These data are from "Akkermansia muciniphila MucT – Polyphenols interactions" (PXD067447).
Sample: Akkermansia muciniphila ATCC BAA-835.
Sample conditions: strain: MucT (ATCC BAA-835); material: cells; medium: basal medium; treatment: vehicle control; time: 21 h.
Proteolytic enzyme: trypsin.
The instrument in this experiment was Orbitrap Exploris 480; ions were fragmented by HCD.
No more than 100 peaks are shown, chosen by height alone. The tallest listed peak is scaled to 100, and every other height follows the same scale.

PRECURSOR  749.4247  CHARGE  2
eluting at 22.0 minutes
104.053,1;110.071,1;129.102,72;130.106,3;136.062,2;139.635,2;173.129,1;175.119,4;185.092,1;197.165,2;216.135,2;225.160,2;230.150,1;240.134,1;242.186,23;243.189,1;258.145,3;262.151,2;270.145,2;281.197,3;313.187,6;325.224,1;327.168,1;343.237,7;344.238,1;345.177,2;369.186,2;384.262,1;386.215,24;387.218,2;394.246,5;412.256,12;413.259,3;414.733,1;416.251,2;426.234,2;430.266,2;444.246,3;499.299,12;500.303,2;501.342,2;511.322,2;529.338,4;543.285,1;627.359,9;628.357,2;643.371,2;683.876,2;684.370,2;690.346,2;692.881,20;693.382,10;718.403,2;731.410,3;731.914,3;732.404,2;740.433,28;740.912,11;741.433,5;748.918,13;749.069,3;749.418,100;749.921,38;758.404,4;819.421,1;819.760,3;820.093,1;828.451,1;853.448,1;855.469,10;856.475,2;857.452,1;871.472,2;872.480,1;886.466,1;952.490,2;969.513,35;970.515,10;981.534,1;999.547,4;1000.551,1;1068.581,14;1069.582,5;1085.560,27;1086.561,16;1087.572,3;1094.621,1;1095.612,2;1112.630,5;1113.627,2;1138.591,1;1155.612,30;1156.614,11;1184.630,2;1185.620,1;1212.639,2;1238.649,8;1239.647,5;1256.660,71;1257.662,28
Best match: LKTSVNDLQLPNR, probability 99%
PTMs: none
Calculated mass: 1496.8311 Da
Precursor mass error: +2.5 ppm
Share of listed intensity explained: 69%
Bond coverage: 11 of 12
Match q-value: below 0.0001
Species: Akkermansia muciniphila
Observed mass: 1496.835 Da
Stretches of unproven order: P11-N12
Peak labels:
  175.119 y(1)
  386.215 y(3)
  499.299 y(4)
  627.359 y(5)
  855.469 y(7)
  969.513 y(8)
  1068.581 y(9)
  1155.612 y(10)
  1256.660 y(11)
  692.881 y(12) 2+
  242.186 b(2)
  343.237 b(3)
  430.266 b(4)
  529.338 b(5)
  758.404 b(7)
  999.547 b(9)
  1112.630 b(10)
  369.186 y(3)-NH3
  952.490 y(8)-NH3
  1138.591 y(10)-NH3
  1238.649 y(11)-H2O
  683.876 y(12)-H2O 2+
  225.160 b(2)-NH3
  325.224 b(3)-H2O
  412.256 b(4)-H2O
  511.322 b(5)-H2O
  313.187 b(6)-H2O 2+
  981.534 b(9)-H2O
  1094.621 b(10)-H2O
  1095.612 b(10)-NH3
  501.342 a(5)
  740.912 parent-NH3 2+
  749.418 parent 2+
  230.150 internal KT
  416.251 internal KTSV
  243.189 b(2) M+1
  344.238 b(3) M+1
  387.218 y(3) M+1
  413.259 b(4)-H2O M+1
  500.303 y(4) M+1
  628.357 y(5) M+1
  693.382 y(12) 2+ M+1
  749.921 parent 2+ M+1
  856.475 y(7) M+1
  970.515 y(8) M+1
  1000.551 b(9) M+1
  1069.582 y(9) M+1
  1113.627 b(10) M+1
  1156.614 y(10) M+1
  1239.647 y(11)-H2O M+1
  1257.662 y(11) M+1